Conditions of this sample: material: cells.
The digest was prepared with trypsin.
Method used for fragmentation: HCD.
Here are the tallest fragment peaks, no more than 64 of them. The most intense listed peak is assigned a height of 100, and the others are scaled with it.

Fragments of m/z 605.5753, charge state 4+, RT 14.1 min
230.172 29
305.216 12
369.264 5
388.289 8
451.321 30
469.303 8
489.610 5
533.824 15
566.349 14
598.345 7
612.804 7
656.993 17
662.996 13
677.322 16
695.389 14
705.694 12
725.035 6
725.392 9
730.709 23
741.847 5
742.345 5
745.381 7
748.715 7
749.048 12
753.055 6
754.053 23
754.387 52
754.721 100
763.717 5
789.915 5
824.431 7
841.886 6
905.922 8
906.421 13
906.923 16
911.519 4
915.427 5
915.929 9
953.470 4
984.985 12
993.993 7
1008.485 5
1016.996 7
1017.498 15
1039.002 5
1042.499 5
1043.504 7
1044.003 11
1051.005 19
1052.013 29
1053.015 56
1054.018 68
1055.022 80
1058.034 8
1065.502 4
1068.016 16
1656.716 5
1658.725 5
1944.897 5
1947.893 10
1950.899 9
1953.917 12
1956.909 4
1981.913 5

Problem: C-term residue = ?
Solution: Lysine [K].

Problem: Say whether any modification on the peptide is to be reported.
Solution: Yes, as follows: a TMTpro tag on the N-terminus, a TMTpro tag on K1 and a TMTpro tag on K12.

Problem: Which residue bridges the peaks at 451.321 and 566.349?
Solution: The match is aspartate (D): gap 115.028, residue mass 115.027.

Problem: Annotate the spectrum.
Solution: 451.321 y1, 566.349 y2, 695.389 y3, 824.431 y4, 953.470 y5, 612.804 y7^2, 677.322 y8^2, 741.847 y9^2, 841.886 y11^2, 369.264 b1^2, 469.303 b3^2, 533.824 b4^2, 598.345 b5^2, 489.610 b7^3, 984.985 b11^2, 656.993 b11^3, 725.392 b7-NH3^2, 789.915 b8-NH3^2, 305.216 tag ion, 742.345 y9^2 13C

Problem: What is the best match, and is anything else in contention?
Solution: (tmtpro)-K(tmtpro)AEEERDEEEDK(tmtpro)
Reliability: very high, 99%